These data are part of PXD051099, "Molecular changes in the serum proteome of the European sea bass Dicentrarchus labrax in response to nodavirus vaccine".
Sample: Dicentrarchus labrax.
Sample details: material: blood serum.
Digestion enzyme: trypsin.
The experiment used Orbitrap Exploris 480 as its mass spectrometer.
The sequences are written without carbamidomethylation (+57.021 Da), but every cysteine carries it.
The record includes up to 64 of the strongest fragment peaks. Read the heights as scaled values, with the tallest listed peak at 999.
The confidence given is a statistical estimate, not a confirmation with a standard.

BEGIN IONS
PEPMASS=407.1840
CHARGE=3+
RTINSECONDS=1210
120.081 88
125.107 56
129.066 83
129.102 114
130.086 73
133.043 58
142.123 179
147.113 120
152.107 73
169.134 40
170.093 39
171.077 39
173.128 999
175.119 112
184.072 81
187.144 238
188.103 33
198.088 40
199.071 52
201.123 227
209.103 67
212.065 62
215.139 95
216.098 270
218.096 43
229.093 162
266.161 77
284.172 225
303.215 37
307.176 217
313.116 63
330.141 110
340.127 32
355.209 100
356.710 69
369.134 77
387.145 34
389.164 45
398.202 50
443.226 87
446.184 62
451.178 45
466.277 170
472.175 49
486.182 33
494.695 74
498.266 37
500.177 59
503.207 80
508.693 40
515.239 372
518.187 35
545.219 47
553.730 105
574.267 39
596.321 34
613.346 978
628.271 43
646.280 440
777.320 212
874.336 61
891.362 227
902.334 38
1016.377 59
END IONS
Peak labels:
m/z 129.102: y1-H2O
m/z 130.086: y1-NH3
m/z 133.043: C(cam) immonium
m/z 147.113: y1
m/z 187.144: a2
m/z 215.139: b2
m/z 266.161: y2-H2O
m/z 284.172: y2
m/z 330.141: int(TNN)
m/z 355.209: y3
m/z 369.134: int(CAH)
m/z 389.164: y6++
m/z 443.226: b4
m/z 446.184: y7++
m/z 494.695: y8-NH3++
m/z 500.177: int(MCAH)
m/z 503.207: y8++
m/z 515.239: y4
m/z 545.219: y9-NH3++
m/z 553.730: y9++
m/z 574.267: b5
m/z 646.280: y5
m/z 777.320: y6
m/z 874.336: y7-NH3
m/z 891.362: y7
Shortlist:
1) LTNNMMCAHK, probability 99%
Share of listed intensity explained: 40%
Bonds covered: 9 of 9
Protein match: trypsin (cfd, A0A8C4IE20)
Location: 190-199
Taxon: Dicentrarchus labrax
Measured neutral mass: 1218.530 Da
Order taken from the database: none